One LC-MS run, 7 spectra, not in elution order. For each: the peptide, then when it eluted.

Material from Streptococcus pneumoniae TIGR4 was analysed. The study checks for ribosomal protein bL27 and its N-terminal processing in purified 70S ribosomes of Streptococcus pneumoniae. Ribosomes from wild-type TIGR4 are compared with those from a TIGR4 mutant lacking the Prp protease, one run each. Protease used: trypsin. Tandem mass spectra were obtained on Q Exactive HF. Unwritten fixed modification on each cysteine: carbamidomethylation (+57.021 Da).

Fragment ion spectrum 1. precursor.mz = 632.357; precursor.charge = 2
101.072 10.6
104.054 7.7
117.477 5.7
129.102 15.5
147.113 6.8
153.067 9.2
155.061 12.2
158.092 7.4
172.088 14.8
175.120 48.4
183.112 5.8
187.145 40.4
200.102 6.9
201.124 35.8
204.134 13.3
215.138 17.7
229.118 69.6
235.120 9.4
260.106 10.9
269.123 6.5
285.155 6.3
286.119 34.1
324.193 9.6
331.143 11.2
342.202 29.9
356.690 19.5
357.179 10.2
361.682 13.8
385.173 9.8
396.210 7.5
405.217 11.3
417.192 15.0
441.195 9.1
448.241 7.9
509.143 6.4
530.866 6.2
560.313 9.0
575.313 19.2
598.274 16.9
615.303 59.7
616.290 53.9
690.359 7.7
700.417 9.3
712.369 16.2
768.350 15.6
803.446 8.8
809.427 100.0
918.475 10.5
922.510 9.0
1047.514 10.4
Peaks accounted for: 175.120 = y1 +R, 575.313 = y5, 712.369 = y6 +H, 356.690 = y6^2, 809.427 = y7 +P, 922.510 = y8 +L, 229.118 = b2 +EV, 342.202 = b3 +L, 158.092 = y1-NH3, 396.210 = y7-H2O^2, 324.193 = b3-H2O, 201.124 = a2, 187.145 = internal-LT-CO, 215.138 = internal-LT, 235.120 = internal-PH
Putative IDs:
1) EVLLPHGLTER, high, 99%
tR = 56.8 min

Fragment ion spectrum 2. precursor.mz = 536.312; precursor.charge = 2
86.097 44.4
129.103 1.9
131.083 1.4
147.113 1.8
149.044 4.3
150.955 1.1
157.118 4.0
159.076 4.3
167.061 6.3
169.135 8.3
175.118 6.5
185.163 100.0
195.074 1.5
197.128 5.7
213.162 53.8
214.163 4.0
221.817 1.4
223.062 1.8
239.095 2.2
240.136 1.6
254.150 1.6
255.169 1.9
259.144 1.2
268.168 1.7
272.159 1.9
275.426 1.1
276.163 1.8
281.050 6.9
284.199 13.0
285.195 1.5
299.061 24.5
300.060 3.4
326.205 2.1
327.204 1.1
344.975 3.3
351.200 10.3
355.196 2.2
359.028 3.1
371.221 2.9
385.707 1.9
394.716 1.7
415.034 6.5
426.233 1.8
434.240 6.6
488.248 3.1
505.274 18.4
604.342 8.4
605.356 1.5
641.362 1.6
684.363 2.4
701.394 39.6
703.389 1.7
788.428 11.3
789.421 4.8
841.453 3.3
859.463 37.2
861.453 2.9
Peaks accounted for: 175.118 = y1 +R, 276.163 = y2 +T, 434.240 = y4 +GT, 505.274 = y5 +A, 604.342 = y6 +V, 701.394 = y7 +P, 351.200 = y7^2, 788.428 = y8 +S, 394.716 = y8^2, 859.463 = y9 +A, 213.162 = b2 +VI, 284.199 = b3 +A, 259.144 = y2-NH3, 488.248 = y5-NH3, 684.363 = y7-NH3, 385.707 = y8-H2O^2, 841.453 = y9-H2O, 185.163 = a2, 131.083 = internal-AS-CO, 159.076 = internal-AS, 169.135 = internal-PV-CO, 197.128 = internal-PV, 254.150 = internal-IAS-H2O, 268.168 = internal-PVA, 272.159 = internal-IAS, 355.196 = internal-ASPV, 426.233 = internal-PVAGT, 86.097 = immonium L/I
Putative IDs:
1) VIASPVAGTTR, high, 99%
tR = 38.5 min

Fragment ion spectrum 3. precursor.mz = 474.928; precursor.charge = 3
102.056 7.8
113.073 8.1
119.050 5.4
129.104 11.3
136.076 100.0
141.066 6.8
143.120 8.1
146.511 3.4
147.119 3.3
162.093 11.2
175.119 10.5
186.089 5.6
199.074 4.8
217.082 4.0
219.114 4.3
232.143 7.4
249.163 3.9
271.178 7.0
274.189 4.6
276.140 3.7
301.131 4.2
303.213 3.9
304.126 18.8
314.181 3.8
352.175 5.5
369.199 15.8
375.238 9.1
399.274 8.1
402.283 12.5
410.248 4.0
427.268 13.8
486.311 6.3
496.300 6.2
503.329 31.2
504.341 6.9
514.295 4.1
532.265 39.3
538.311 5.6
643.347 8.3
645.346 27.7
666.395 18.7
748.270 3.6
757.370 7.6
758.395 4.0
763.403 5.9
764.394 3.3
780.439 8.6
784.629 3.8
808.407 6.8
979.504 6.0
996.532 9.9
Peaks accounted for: 303.213 = y2 +RK, 402.283 = y3 +V, 503.329 = y4 +T, 666.395 = y5 +Y, 780.439 = y6 +N, 314.181 = b4, 427.268 = b5 +I, 514.295 = b6 +S, 643.347 = b7 +E, 757.370 = b8 +N, 129.104 = y1-H2O, 486.311 = y4-NH3, 763.403 = y6-NH3, 399.274 = a5, 186.089 = internal-GAG, 217.082 = internal-SE, 102.056 = immonium E, 136.076 = immonium Y
Putative IDs:
1) KGAGISENYTVRK, high, 99%
tR = 36.4 min

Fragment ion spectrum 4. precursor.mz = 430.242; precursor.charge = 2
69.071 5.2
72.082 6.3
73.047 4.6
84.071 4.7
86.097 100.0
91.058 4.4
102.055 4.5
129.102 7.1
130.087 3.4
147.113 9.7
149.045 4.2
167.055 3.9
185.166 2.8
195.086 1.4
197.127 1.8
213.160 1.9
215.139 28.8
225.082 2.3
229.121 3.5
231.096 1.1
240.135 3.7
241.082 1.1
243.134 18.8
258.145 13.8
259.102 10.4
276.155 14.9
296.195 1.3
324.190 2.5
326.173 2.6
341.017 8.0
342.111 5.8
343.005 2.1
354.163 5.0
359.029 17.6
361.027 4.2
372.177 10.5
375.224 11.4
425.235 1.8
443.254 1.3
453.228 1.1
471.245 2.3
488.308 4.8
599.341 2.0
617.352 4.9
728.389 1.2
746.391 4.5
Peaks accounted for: 147.113 = y1 +K, 276.155 = y2 +E, 375.224 = y3 +V, 488.308 = y4 +L, 617.352 = y5 +E, 746.391 = y6 +E, 243.134 = b2 +IE, 372.177 = b3 +E, 129.102 = y1-H2O, 130.087 = y1-NH3, 258.145 = y2-H2O, 599.341 = y5-H2O, 728.389 = y6-H2O, 354.163 = b3-H2O, 215.139 = a2, 185.166 = internal-LV-CO, 213.160 = internal-LV, 229.121 = internal-VE, 471.245 = internal-EELV, 72.082 = immonium V, 86.097 = immonium L/I, 102.055 = immonium E
Putative IDs:
1) IEELVEK, high, 98%
tR = 37.1 min

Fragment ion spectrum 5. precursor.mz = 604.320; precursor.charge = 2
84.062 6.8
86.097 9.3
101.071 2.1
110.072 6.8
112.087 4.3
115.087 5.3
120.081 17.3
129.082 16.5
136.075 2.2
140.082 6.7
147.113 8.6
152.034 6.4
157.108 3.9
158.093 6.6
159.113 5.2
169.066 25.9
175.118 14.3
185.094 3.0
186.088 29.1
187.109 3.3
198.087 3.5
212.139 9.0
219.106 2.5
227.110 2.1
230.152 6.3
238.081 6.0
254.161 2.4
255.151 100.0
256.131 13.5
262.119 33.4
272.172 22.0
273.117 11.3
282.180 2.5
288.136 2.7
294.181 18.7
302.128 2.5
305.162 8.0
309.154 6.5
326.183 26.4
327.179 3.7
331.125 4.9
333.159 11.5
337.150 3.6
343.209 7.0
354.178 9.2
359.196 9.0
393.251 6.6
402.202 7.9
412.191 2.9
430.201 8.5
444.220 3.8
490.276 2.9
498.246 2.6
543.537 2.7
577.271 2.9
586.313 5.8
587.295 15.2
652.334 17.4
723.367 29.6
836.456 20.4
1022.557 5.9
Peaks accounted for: 147.113 = y1 +K, 294.181 = y2 +F, 393.251 = y3 +V, 652.334 = y6 +GSD, 723.367 = y7 +A, 836.456 = y8 +I, 1022.557 = y10 +SV, 186.088 = b2 +GQ, 273.117 = b3 +S, 354.178 = b4-H2O, 158.093 = a2, 331.125 = internal-AGSD, 86.097 = immonium L/I, 101.071 = immonium Q, 120.081 = immonium F
Putative IDs:
1) GQSVIAGSDVFK, high, 99%
tR = 55.9 min

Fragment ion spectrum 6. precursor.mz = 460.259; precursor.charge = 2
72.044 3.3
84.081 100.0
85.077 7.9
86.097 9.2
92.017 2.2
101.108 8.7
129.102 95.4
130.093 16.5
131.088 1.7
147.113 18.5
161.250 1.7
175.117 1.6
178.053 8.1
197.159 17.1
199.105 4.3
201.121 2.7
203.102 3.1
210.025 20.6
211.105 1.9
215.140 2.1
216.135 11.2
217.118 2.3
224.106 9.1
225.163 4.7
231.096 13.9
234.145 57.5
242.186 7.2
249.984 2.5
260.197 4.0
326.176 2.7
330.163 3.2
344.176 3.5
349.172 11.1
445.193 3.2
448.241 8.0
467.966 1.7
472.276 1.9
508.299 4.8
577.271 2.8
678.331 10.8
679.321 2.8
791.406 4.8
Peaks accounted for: 147.113 = y1 +K, 234.145 = y2 +S, 349.172 = y3 +D, 448.241 = y4 +V, 678.331 = y6 +TE, 242.186 = b2 +KL, 472.276 = b4 +TE, 129.102 = y1-H2O, 216.135 = y2-H2O, 217.118 = y2-NH3, 225.163 = b2-NH3, 101.108 = a1, 330.163 = internal-TEV, 445.193 = internal-TEVD, 84.081 = immonium K-NH3, 86.097 = immonium L/I
Putative IDs:
1) KLTEVDSK, high, 99%
tR = 15.4 min

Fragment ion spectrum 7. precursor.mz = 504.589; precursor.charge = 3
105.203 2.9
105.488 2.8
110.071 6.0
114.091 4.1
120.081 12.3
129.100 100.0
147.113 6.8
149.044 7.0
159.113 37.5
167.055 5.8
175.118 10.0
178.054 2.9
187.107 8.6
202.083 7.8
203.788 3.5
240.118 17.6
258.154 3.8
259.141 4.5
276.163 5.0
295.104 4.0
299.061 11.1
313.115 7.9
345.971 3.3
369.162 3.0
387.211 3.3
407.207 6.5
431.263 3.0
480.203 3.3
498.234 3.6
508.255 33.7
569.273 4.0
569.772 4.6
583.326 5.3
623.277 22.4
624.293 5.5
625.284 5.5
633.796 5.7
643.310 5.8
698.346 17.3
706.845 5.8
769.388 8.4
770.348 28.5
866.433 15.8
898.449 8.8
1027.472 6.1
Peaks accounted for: 175.118 = y1 +R, 276.163 = y2 +T, 407.207 = y3 +M, 508.255 = y4 +T, 623.277 = y5 +D, 770.348 = y6 +F, 898.449 = y7 +K, 1027.472 = y8 +E, 706.845 = y11^2 +KEQ, 258.154 = y2-H2O, 259.141 = y2-NH3, 569.273 = y9-H2O^2, 569.772 = y9-NH3^2, 633.796 = y10-H2O^2, 120.081 = immonium F
Putative IDs:
1) VKEQEKFDTMTR, high, 99%
tR = 39.1 min